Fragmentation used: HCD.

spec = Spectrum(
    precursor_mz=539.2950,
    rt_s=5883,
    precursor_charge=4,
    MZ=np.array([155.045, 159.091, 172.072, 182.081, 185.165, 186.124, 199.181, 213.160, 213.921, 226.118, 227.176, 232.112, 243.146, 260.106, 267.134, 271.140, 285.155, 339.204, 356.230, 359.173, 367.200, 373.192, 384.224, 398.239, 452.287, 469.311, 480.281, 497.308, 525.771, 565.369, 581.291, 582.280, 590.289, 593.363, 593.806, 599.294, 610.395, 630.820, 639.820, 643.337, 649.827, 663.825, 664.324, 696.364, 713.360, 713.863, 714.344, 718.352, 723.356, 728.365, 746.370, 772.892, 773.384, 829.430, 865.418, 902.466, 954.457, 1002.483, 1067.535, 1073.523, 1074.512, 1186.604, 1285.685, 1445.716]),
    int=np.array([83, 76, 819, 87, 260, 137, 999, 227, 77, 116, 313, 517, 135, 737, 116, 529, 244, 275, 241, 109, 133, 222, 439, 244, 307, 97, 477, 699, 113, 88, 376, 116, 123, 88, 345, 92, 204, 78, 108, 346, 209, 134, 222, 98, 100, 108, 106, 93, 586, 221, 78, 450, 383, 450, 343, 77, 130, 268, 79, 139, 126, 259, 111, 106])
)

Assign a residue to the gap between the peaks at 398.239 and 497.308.
The distance between the peaks is 99.069, which fits the residue mass of valine (V), 99.068.

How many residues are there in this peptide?
The peptide has 19 residues.

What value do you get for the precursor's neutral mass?
Neutral mass = 4 × (m/z − 1.00728) = 2153.151 Da.

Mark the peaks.
267.134 y(2) | 581.291 y(5) | 728.365 y(6) | 865.418 y(7) | 1002.483 y(8) | 1073.523 y(9) | 1186.604 y(10) | 593.806 y(10)²⁺ | 1285.685 y(11) | 643.337 y(11)²⁺ | 1445.716 y(12) | 723.356 y(12)²⁺ | 772.892 y(13)²⁺ | 829.430 y(14)²⁺ | 227.176 b(2) | 398.239 b(4) | 497.308 b(5) | 610.395 b(6) | 714.344 y(12)-H2O²⁺ | 480.281 b(5)-NH3 | 593.363 b(6)-NH3 | 199.181 a(2) | 172.072 int(GN) | 185.165 int(VL-CO) | 186.124 int(GK) | 213.160 int(VL) | 232.112 int(VC[Carbamidomethyl]-CO) | 260.106 int(VC[Carbamidomethyl]) | 271.140 int(GNV) | 285.155 int(LGN) | 359.173 int(VC[Carbamidomethyl]V) | 373.192 int(LVC[Carbamidomethyl]) | 384.224 int(LGNV)

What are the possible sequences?
LLGNVLVC[Carbamidomethyl]VLAHHFGKEFT
Confidence: 99%

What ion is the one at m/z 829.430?
At m/z 829.430: y(14)²⁺, corresponding to the last 14 residues (LVCVLAHHFGKEFT), charge 2+.

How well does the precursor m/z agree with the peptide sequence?
From the calculated m/z, 539.2937, an error of +2.5 ppm follows.